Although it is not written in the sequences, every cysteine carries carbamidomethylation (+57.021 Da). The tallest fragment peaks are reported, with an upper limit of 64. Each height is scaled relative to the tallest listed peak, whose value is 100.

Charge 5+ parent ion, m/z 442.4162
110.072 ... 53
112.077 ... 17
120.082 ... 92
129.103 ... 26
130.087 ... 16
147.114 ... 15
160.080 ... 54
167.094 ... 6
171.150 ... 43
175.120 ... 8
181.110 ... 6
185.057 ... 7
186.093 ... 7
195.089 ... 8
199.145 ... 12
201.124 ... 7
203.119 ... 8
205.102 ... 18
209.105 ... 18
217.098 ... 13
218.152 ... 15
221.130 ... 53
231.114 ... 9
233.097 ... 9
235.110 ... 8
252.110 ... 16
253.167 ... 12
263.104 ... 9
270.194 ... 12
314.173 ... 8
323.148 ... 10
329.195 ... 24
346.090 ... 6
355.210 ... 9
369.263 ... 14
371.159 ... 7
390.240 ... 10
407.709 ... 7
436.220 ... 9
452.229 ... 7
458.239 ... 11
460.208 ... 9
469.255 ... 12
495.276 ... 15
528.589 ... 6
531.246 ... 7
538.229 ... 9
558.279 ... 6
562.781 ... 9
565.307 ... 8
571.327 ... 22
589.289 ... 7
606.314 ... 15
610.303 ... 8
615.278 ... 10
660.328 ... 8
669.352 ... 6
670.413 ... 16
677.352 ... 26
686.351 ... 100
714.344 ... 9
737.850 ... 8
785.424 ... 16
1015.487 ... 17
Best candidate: MTFDDDIRVPFGHAHNHAK [99%]
PTMs: none; Chemical formula: C97H142N30O28S; Theoretical neutral mass: 2207.0331 Da; Mass error: +5.2 ppm; Intensity explained: 40%; Protein's organism: Homo sapiens; Measured neutral mass: 2207.045 Da
Fragment matches: 110.072 (H immonium) | 120.082 (F immonium) | 129.103 (y1-H2O+) | 130.087 (y1-NH3+) | 147.114 (y1+) | 201.124 (y2-NH3+) | 205.102 (a2+) | 218.152 (y2+) | 233.097 (b2+) | 323.148 (int. AHN) | 346.090 (int. DDD) | 355.210 (y3+) | 369.263 (int. IRV) | 407.709 (y7++) | 436.220 (y8++) | 452.229 (y4-NH3+) | 460.208 (int. HAHN) | 469.255 (y4+) | 495.276 (y13+++) | 558.279 (y10++) | 589.289 (y5-NH3+) | 606.314 (y5+) | 610.303 (y16+++) | 660.328 (y6-NH3+) | 677.352 (y6+)

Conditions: The sample analysed here came from Homo sapiens. Fragmentation technique: HCD.